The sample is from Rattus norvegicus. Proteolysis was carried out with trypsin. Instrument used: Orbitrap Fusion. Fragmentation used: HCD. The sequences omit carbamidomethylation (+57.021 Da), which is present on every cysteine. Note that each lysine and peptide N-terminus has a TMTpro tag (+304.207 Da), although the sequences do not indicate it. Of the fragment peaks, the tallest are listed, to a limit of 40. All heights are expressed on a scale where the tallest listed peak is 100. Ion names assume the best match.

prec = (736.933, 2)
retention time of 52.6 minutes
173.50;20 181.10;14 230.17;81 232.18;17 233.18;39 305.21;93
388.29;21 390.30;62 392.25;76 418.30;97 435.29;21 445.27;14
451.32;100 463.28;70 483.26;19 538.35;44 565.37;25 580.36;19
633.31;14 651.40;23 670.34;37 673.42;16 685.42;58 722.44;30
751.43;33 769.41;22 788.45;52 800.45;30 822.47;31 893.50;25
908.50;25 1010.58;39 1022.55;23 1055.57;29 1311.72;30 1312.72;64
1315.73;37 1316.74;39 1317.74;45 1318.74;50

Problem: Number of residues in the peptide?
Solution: Peptide length = 8 residues.

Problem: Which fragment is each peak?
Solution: 451.32: y1, 580.36: y2, 651.40: y3, 722.44: y4, 908.50: y6, 1055.57: y7, 418.30: b1, 565.37: b2, 751.43: b4, 822.47: b5, 893.50: b6, 1022.55: b7, 390.30: a1, 305.21: tag ion

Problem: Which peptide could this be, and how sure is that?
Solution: IFGEAAEK (confidence 99%)

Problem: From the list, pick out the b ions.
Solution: b1, b2, b4, b5, b6 and b7.

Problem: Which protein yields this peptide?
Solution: Neurofibromin (Nf1, P97526), residues 70 to 77.

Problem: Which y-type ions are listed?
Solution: y1, y2, y3, y4, y6 and y7.

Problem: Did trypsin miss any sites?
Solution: There are none.